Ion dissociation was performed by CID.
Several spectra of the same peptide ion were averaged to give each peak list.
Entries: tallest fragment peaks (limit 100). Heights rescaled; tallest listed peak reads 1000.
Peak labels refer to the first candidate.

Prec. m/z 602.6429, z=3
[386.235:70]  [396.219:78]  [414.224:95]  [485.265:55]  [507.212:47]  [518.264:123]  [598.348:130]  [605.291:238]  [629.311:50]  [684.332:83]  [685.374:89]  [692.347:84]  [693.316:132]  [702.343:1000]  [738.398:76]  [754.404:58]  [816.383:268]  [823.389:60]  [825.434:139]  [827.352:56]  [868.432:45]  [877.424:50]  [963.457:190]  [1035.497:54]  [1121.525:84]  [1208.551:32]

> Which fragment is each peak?
518.264  y4+
605.291  y5+ +S
702.343  y6+ +P
816.383  y7+ +N
963.457  y8+ +F
1121.525  y10+ +SA
1208.551  y11+ +S
414.224  b5+
485.265  b6+ +A
598.348  b7+ +L
685.374  b8+ +S
684.332  y6-H2O+
396.219  b5-H2O+
754.404  b9-H2O+
825.434  b10-H2O+
386.235  a5+

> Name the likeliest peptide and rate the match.
ASALAALSSAFNPSSQQR - 0.99

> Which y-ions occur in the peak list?
y4, y5, y6, y7, y8, y10 and y11.

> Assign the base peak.
That's y6+ at m/z 702.343, in other words the last 6 residues (PSSQQR), charge 1+.

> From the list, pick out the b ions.
b5, b6, b7 and b8.